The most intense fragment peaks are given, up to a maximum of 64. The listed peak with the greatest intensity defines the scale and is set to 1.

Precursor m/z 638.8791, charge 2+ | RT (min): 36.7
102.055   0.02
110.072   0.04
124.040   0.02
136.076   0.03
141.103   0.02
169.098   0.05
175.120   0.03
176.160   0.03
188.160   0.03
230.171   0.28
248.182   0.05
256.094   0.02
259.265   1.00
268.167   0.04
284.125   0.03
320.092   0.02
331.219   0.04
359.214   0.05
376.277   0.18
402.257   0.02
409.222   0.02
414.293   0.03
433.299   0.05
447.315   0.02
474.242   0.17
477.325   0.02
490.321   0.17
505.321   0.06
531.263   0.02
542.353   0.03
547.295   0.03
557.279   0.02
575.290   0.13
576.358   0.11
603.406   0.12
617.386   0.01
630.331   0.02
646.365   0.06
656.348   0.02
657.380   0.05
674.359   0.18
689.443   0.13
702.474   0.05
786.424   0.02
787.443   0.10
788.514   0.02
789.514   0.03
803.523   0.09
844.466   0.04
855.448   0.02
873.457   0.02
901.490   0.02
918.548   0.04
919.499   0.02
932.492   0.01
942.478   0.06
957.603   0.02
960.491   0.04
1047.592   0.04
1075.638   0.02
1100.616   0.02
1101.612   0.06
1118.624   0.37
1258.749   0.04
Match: [TMT6plex]-EDTVIGGK[TMT6plex]
Certainty: secure
Mods: a TMT 6/10/11-plex tag on the N-terminus and a TMT 6/10/11-plex tag on K8
Theoretical neutral mass: 1275.7440 Da
Intensity explained: 40%
Backbone bonds with an ion: 7 of 7
Organism: Bacillus subtilis
Measured neutral mass: 1275.744 Da
Explained peaks: y1+ at 376.277 | y2+ at 433.299 | y3+ at 490.321 | y4+ at 603.406 | y5+ at 702.474 | y6+ at 803.523 | y7+ at 918.548 | b1+ at 359.214 | b2+ at 474.242 | b3+ at 575.290 | b4+ at 674.359 | b5+ at 787.443 | b6+ at 844.466 | b7+ at 901.490 | b3-H2O+ at 557.279 | b4-H2O+ at 656.348 | a1+ at 331.219 | a3+ at 547.295 | a4+ at 646.365 | E immonium at 102.055 | tag ion at 230.171
Likely interfering peptide: [TMT6plex]-ALQDESSVAGA/2 at m/z 638.83, with b2+ at 414.293 | b3+ at 542.353 | b4+ at 657.380 | b5+ at 786.424 | b6+ at 873.457 | b7+ at 960.491

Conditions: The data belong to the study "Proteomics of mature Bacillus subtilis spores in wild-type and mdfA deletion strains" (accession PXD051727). The sample under study is from Bacillus subtilis PY79. The enzyme used for digestion was trypsin. Run on Orbitrap Fusion.